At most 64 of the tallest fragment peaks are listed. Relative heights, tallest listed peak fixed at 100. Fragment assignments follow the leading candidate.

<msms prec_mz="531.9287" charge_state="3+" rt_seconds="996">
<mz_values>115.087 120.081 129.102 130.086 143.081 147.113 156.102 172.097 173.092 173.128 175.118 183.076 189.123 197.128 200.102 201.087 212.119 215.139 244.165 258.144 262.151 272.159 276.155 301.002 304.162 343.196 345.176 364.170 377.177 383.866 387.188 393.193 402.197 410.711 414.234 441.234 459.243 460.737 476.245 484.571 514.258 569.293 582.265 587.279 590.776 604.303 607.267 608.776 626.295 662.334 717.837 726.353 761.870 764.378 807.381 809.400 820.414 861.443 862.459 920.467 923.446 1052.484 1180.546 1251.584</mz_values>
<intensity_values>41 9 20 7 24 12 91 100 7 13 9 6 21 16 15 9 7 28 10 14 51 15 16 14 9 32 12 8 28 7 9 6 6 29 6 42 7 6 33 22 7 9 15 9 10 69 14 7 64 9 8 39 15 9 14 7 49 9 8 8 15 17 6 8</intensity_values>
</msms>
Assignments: 147.113 [y1 +K], 276.155 [y2 +E], 662.334 [y5 +EKE], 809.400 [y6 +F], 923.446 [y7 +N], 1052.484 [y8 +E], 1180.546 [y9 +Q], 590.776 [y9++], 1251.584 [y10 +A], 626.295 [y10++], 726.353 [y11++ +K[Lactyl]], 484.571 [y11+++], 761.870 [y12++ +A], 143.081 [b2 +AA], 343.196 [b3 +K[Lactyl]], 414.234 [b4 +A], 393.193 [b7++ +QEN], 129.102 [y1-H2O], 130.086 [y1-NH3], 258.144 [y2-H2O], 387.188 [y3-H2O], 582.265 [y9-NH3++], 717.837 [y11-NH3++], 115.087 [a2], 120.081 [imm F]
Best hit: AAK[Lactyl]AQENFEKEEK
Est. probability: 90%
PTMs: lactylation on K3; Molecular formula: C68H108N18O26; Intensity explained: 35%; Cleavages seen: 10 of 12; Neutral mass: 1592.764 Da; Order not shown by the fragments: E9-E11

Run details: The origin of the sample is Frankliniella sp. BIOUG14947-G11. Protein digestion was performed with trypsin. The instrument in this experiment was Q Exactive HF; ions were fragmented by HCD.